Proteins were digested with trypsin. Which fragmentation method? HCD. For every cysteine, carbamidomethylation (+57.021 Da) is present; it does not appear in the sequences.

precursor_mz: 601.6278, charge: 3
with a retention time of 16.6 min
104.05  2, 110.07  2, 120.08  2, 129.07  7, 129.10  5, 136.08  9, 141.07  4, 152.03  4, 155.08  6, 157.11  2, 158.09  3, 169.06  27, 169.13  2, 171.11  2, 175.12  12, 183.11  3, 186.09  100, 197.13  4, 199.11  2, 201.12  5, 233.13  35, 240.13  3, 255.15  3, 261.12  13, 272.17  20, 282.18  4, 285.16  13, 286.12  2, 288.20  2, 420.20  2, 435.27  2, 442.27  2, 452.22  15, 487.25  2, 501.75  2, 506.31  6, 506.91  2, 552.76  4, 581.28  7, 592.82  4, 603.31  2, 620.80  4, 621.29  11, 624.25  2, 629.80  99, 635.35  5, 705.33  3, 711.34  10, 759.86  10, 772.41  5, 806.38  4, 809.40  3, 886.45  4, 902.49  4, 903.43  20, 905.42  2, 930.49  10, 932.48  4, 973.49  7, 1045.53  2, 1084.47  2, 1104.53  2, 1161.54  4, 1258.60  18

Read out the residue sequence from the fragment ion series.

At charge 3+, a precursor m/z of 601.6278 gives a neutral mass of 1801.862 Da.

y series, reading in from the C-terminus, initial value water plus a proton (19.018):
y1 175.12: +156.10 = R
y2 288.20: +113.08 = L/I
y3 435.27: +147.07 = F
y4 506.31: +71.04 = A
y5 635.35: +129.04 = E
y6 772.41: +137.06 = H
y7 886.45: +114.04 = N
y8 973.49: +87.04 = S
y9 1104.53: +131.04 = M
y10 1161.54: +57.01 = G
y11 1258.60: +97.06 = P
What remains between the final y ion and the whole peptide (MH+)? 544.27 = an open gap

b ladder as read from the N-terminus, with a proton (1.007) as the base:
b2 186.09: +185.08 = a gap consistent with A + N, or G + Q
b3 285.16: +99.07 = V

Across the two ladders, b 285.16 to the complement of y 1258.60: 260.12 = a gap consistent with L/I + M(+15.99), or P + Y

So far the sequence reads (185.08 Da)V(260.12 Da)PGMSNHEAFLR, with masses in place of the unread parts. L = Leu or Ile.

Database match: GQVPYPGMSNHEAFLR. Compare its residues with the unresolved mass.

185.08: GQ, 185.080 by calculation
260.12: PY, 260.116 by calculation
Total: 1801.857 Da calculated, 1801.862 Da from the precursor.

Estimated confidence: high
Matched peaks:
104.05 → M immonium
110.07 → H immonium
120.08 → F immonium
136.08 → Y immonium
155.08 → int(PG)
157.11 → y1-H2O
158.09 → a2
169.06 → b2-NH3
169.13 → int(VP-CO)
175.12 → y1
186.09 → b2
197.13 → int(VP)
233.13 → int(PY-CO)
261.12 → int(PY)
285.16 → b3
286.12 → int(PGM)
288.20 → y2
435.27 → y3
487.25 → y8²⁺
506.31 → y4
506.91 → y13³⁺
552.76 → y9²⁺
581.28 → y10²⁺
620.80 → y11-H2O²⁺
621.29 → y11-NH3²⁺
624.25 → int(PGMSNH)
629.80 → y11²⁺
635.35 → y5
711.34 → y12²⁺
759.86 → y13²⁺
772.41 → y6
809.40 → y14²⁺
886.45 → y7
973.49 → y8
1104.53 → y9
1161.54 → y10
1258.60 → y11